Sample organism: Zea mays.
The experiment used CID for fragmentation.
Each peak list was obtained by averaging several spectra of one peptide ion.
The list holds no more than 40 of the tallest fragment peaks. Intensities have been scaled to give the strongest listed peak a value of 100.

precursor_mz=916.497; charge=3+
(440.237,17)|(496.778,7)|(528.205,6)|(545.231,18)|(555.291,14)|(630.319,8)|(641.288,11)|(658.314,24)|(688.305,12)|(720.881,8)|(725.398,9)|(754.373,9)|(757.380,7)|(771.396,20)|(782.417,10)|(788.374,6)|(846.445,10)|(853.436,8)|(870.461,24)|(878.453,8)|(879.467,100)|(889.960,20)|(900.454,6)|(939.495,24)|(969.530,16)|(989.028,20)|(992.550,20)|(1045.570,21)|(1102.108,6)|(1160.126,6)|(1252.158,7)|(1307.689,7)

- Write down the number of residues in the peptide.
  Its length is 27 residues.

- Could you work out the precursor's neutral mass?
  Mass (neutral) 2746.469 Da, computed as (m/z − 1.00728) × 3.

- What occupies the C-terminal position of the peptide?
  Residue: arginine (R).

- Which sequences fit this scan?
  1. LMANDILVVSGDLVTDVLPGAVAATHR [almost certain, 99%]

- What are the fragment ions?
  879.467 -> y9, 658.314 -> b6, 939.495 -> y19(2+), 870.461 -> b8, 1045.570 -> y21(2+), 889.960 -> y18(2+), 989.028 -> y20(2+), 992.550 -> y10, 771.396 -> b7, 545.231 -> b5, 440.237 -> y9(2+), 969.530 -> b9, 555.291 -> y5, 641.288 -> b6-NH3, 846.445 -> y17(2+), 782.417 -> y8, 725.398 -> y7, 754.373 -> b7-NH3, 853.436 -> b8-NH3, 630.319 -> a6, 1252.158 -> y25(2+), 496.778 -> y10(2+), 1307.689 -> y13, 1102.108 -> y22(2+), 528.205 -> b5-NH3

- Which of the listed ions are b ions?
  b5, b6, b7, b8 and b9.

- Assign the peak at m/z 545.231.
  At m/z 545.231: b5, corresponding to the first 5 residues (LMAND), charge 1+.

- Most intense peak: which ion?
  That peak, m/z 879.467, is y9: the last 9 residues (PGAVAATHR), charge 1+.

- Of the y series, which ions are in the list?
  y5, y7, y8, y9, y10, y13, y17, y18, y19, y20, y21, y22 and y25.